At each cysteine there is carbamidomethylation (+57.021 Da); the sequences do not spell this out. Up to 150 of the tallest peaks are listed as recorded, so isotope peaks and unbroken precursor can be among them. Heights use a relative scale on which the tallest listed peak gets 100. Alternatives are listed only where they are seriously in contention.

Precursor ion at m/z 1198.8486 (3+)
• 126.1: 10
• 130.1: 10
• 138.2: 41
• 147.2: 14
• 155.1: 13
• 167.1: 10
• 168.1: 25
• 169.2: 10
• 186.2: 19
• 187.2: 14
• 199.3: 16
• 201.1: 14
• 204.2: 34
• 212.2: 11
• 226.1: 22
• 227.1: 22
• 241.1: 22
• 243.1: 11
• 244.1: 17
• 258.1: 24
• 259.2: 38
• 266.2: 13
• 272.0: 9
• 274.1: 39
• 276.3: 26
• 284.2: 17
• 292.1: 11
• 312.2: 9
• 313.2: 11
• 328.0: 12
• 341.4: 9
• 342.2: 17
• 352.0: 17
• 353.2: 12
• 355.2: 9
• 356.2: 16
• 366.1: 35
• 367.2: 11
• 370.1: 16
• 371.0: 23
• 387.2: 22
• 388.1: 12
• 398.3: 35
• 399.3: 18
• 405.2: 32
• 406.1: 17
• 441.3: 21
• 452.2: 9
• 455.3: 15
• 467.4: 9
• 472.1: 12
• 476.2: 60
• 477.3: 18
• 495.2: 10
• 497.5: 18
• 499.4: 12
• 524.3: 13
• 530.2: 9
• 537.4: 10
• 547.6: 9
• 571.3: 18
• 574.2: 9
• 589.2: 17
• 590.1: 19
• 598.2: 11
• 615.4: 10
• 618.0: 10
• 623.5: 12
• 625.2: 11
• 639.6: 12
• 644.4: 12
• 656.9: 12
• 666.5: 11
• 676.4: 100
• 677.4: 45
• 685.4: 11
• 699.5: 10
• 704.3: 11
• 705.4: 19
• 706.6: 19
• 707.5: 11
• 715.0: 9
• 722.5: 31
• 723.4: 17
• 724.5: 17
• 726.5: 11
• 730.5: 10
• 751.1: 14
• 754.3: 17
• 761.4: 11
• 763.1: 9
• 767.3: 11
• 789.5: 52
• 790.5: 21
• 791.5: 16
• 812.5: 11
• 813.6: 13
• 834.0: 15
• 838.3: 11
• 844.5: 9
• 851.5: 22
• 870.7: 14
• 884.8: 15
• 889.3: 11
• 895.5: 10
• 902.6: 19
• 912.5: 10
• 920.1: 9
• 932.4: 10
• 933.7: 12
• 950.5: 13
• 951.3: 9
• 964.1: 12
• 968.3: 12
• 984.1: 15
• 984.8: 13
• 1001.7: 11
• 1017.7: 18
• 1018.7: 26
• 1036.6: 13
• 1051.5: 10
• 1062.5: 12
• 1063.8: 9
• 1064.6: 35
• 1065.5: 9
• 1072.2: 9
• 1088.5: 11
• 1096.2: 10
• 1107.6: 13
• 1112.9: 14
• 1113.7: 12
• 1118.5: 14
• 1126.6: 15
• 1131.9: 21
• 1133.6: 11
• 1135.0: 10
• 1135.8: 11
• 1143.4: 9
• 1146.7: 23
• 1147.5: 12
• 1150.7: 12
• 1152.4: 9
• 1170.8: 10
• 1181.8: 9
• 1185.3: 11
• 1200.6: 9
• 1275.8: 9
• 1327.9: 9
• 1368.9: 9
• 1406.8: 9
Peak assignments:
  147.2 y1
  276.3 y2
  405.2 y3
  476.2 y4
  676.4 y6
  789.5 y7
  902.6 y8
  1017.7 y9
  1146.7 y10
  155.1 b2
  284.2 b3
  398.3 b4
  722.5 b7
  851.5 b8
  950.5 b9
  1096.2 b19(2+)
  259.2 y2-NH3
  266.2 b3-H2O
  705.4 b7-NH3
  677.4 y6 13C
  723.4 b7 13C
  790.5 y7 13C
  1147.5 y10 13C
Interpretation: GPENPQVEVLS(+79.97)EEEGEEEEEEEDILSLAEEK
How sure: 0.99
Modifications: phosphorylation on S11
Precursor error: +1.3 ppm
Intensity explained: 27%
Backbone bonds with an ion: 16 of 30
Protein match: Ubiquitin carboxyl-terminal hydrolase 34 (USP34, Q70CQ2)
Residues: 2478-2508
Organism: Homo sapiens
Precursor neutral mass: 3593.524 Da

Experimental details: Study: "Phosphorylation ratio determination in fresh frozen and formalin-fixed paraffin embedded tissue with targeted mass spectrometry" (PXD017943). Sample species: Homo sapiens. Conditions of this sample: material: formalin-fixed paraffin-embedded brain tissue; clinical group: glioblastoma multiforme. What were the spectra measured on? Orbitrap Fusion Lumos. MS2 resolution: low (0.5 m/z tolerance).